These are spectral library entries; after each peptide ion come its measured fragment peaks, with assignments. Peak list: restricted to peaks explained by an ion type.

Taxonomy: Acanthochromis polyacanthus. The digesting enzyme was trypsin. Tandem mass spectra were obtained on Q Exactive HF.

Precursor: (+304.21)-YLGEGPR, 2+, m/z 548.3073
* m/z = 112.087 intensity = 157 id = Imm-R-NH3
* m/z = 136.076 intensity = 137 id = Imm-Y
* m/z = 158.093 intensity = 176 id = y1-NH3+
* m/z = 175.119 intensity = 725 id = y1+
* m/z = 255.146 intensity = 290 id = y2-NH3+
* m/z = 272.173 intensity = 127 id = y2+
* m/z = 312.167 intensity = 360 id = y3-NH3+
* m/z = 329.193 intensity = 1000 id = y3+
* m/z = 440.278 intensity = 138 id = a1+
* m/z = 468.274 intensity = 335 id = b1+
* m/z = 515.259 intensity = 188 id = y5+
* m/z = 581.357 intensity = 65 id = b2+
* m/z = 628.345 intensity = 324 id = y6+
* m/z = 638.378 intensity = 63 id = b3+
* m/z = 767.419 intensity = 153 id = b4+
Match confidence: confident